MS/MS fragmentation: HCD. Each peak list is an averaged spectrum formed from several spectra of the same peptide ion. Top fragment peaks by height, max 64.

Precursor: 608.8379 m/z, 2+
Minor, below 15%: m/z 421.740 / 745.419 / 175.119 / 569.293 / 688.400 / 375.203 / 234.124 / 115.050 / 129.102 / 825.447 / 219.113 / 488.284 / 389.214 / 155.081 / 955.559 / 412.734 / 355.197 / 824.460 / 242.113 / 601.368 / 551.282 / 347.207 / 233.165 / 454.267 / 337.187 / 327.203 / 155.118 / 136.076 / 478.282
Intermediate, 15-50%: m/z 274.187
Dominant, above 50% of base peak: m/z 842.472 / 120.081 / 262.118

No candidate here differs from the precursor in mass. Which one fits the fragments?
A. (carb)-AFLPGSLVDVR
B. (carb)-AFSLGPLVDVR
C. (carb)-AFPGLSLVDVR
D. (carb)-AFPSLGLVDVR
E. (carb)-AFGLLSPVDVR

A.

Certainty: 0.99
Matched peaks: 842.472: y8 | 120.081: imm. F | 262.118: b2 | 274.187: y2 | 421.740: y8++ | 745.419: y7 | 175.119: y1 | 569.293: internal PGSLVD | 688.400: y6 | 375.203: b3 | 234.124: a2 | 115.050: b1 | 825.447: y8-NH3 | 488.284: y4 | 389.214: y3 | 155.081: internal PG | 955.559: y9 | 412.734: y8-H2O++ | 355.197: internal LPGS | 824.460: y8-H2O | 242.113: internal PGS | 601.368: y5 | 347.207: a3 | 454.267: internal PGSLV | 478.282: y9++